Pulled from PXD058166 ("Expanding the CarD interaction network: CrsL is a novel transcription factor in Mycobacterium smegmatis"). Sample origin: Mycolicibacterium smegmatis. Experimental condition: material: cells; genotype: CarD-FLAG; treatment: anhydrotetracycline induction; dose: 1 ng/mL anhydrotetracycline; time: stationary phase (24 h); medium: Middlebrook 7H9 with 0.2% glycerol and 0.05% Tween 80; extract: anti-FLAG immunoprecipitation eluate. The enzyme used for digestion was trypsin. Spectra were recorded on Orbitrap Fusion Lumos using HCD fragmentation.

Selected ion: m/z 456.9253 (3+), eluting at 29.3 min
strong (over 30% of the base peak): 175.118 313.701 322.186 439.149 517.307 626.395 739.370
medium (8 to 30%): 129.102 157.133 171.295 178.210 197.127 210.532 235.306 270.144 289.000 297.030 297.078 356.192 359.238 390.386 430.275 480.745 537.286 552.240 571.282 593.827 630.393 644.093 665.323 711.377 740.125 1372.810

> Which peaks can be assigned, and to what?
175.118  y1+
359.238  y3+
430.275  y4+
517.307  y5+
571.282  b5+
630.393  y6+
711.377  a7+
739.370  b7+

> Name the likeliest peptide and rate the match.
GEIRDPALSAALR
Reliability: very strong, 99%

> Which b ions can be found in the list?
b5 and b7.

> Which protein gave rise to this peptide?
DUF58 domain-containing protein (MSMEI_3067, I7G8K6), residues 17 to 29.

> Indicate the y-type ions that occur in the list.
y1, y3, y4, y5 and y6.